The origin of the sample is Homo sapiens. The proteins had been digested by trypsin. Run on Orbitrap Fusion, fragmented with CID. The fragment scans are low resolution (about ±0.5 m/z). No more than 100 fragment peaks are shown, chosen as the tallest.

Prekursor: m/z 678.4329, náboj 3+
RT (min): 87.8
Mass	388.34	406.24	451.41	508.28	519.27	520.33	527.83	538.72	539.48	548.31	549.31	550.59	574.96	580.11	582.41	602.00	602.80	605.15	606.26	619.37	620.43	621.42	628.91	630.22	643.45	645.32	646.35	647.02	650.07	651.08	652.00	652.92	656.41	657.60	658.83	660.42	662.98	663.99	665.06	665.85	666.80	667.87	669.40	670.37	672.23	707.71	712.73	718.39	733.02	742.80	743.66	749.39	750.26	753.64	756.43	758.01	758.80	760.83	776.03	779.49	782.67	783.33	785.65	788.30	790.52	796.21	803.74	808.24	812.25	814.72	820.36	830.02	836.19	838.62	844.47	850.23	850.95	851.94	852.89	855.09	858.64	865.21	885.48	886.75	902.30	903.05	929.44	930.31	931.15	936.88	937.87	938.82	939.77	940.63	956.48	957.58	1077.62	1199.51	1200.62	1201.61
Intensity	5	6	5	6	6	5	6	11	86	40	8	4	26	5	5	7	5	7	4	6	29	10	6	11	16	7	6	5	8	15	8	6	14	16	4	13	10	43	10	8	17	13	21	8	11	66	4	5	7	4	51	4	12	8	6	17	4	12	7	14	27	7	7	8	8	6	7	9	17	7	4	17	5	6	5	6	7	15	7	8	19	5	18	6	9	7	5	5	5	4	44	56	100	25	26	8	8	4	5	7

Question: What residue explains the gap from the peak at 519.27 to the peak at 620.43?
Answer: For a gap of 101.16, the match is threonine (T), with residue mass 101.05.

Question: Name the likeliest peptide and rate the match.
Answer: [+304.2071]-TITPPAAPK[+304.2071]PK[+304.2071] (confident, 99%)

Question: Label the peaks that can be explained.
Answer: b1 406.24 | y1 451.41 | b2 519.27 | y4²⁺ 539.48 | y2 548.31 | y2 isotope 549.31 | y5²⁺ 574.96 | b3 620.43 | b3 isotope 621.42 | y8²⁺ 707.71 | b9²⁺ 743.66 | y9²⁺ 758.01 | b6 885.48 | b7 956.48 | b7 isotope 957.58 | y4 1077.62

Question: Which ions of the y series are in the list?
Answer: y1, y2, y4, y5, y8 and y9.